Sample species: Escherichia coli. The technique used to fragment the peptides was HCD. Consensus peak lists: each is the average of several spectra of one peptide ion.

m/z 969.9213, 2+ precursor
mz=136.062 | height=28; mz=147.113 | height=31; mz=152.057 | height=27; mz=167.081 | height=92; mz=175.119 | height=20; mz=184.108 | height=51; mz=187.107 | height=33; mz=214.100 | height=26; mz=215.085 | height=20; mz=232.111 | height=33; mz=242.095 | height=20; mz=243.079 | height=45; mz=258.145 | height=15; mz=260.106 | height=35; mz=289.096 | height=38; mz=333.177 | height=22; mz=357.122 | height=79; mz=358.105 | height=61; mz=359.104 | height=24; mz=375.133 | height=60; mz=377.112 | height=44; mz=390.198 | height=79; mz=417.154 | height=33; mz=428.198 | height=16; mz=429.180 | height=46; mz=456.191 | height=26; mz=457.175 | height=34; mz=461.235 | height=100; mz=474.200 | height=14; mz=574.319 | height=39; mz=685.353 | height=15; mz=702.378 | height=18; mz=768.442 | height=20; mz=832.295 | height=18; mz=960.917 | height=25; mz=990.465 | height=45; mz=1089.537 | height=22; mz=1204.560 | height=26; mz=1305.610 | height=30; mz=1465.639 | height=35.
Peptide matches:
* QMDVC[+57.0215]TDVC[+57.0215]QQIAGGEK, secure, 99%
Modified residues: carbamidomethylation on C5 and carbamidomethylation on C9; Calculated monoisotopic mass: 1937.8281 Da; Explained intensity: 74%; Cleavages seen: 13 of 16; Order not fixed by the main ion series: Q1-M2, C9-Q10, G15-E16
Matched peaks:
147.113	y(1)
232.111	a(2)
242.095	b(2)-H2O
243.079	b(2)-NH3
258.145	y(2)-H2O
260.106	b(2)
289.096	int(C[+57.0215]Q)
333.177	y(3)
357.122	b(3)-H2O
358.105	b(3)-NH3
359.104	int(C[+57.0215]TD-H2O)
375.133	b(3)
377.112	int(C[+57.0215]TD)
390.198	y(4)
417.154	int(C[+57.0215]QQ)
456.191	b(4)-H2O
457.175	b(4)-NH3
461.235	y(5)
474.200	b(4)
574.319	y(6)
685.353	y(7)-NH3
702.378	y(7)
832.295	b(7)-H2O
960.917	precursor-H2O++
990.465	y(9)
1089.537	y(10)
1204.560	y(11)
1305.610	y(12)
1465.639	y(13)